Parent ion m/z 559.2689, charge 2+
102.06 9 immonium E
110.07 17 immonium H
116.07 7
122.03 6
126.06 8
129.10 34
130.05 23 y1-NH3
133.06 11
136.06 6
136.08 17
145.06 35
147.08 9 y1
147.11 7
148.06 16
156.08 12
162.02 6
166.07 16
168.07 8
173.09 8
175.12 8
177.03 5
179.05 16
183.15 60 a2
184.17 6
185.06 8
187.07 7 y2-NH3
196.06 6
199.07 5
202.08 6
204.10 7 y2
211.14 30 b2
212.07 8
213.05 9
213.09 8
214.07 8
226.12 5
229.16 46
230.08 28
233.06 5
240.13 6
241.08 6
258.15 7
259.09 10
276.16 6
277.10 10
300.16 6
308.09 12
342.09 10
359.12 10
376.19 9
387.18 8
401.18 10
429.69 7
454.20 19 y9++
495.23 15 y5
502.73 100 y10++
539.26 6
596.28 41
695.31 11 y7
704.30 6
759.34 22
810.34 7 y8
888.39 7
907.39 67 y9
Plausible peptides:
1. LPPDAEGPHGQ (99%)
Cleavages seen: 7 of 10
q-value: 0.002
Measured neutral mass: 1116.523 Da
Order not shown by the fragments: A5-E6, G7-H9

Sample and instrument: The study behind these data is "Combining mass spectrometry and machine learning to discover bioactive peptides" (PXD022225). The sample was obtained from Mus musculus. Take into account that no protease digestion was applied to these peptides. Method used for fragmentation: HCD.